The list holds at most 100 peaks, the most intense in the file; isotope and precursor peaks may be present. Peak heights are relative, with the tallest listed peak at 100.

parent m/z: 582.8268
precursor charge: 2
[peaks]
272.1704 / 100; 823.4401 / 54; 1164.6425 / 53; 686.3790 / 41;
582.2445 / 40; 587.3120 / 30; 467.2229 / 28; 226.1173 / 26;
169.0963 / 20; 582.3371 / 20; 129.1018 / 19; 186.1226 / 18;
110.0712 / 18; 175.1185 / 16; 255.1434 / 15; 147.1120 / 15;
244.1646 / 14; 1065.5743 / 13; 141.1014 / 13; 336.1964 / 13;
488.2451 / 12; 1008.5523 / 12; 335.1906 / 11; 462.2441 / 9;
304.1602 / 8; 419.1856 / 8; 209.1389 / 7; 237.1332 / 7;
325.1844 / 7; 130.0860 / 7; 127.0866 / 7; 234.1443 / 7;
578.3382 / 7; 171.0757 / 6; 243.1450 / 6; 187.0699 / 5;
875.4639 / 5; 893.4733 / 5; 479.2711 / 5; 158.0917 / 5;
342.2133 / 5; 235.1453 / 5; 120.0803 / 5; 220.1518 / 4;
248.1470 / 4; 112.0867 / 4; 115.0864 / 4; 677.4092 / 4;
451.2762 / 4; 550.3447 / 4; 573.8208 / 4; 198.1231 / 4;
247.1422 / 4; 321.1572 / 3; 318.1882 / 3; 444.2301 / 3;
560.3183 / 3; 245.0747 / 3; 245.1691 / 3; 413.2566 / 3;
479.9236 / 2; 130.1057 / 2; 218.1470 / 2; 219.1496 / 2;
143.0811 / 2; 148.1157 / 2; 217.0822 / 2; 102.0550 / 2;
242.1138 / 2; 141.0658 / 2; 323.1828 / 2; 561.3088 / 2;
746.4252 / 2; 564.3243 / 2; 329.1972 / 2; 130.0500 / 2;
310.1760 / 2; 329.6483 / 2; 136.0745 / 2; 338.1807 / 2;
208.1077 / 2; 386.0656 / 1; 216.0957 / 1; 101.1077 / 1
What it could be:
1) VGK(+57.02)HVVSEPR: highly likely
PTMs: carbamidomethylation on K3; Formula: C50H85N17O15; Explained intensity: 58%; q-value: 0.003
Peak assignments: y2 = 272.1704; y7 = 823.4401; parent = 1164.6425; y6 = 686.3790; y5 = 587.3120; a2 = 129.1018; H immonium = 110.0712; y1 = 175.1185; y2-NH3 = 255.1434; y9 = 1065.5743; y4 = 488.2451; y8 = 1008.5523; b4-NH3 = 462.2441; internal-HV-CO = 209.1389; internal-HV = 237.1332; b3-NH3 = 325.1844; b5 = 578.3382; internal-GK(+57.02) = 243.1450; b8-H2O = 875.4639; b8 = 893.4733; b4 = 479.2711; y1-NH3 = 158.0917; b3 = 342.2133; R-NH3 immonium = 112.0867; b6 = 677.4092; a4 = 451.2762; a5 = 550.3447; parent-H2O^2 = 573.8208; a2 13C = 130.1057; internal-SE = 217.0822; E immonium = 102.0550; internal-K(+57.02)H = 323.1828; b5-NH3 = 561.3088; b7-H2O = 746.4252

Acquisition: Proteins were subjected to digestion with trypsin. Measured on Q Exactive. These are deconvoluted peaks, so an ion of higher charge, the precursor included, can appear at its 1+ m/z.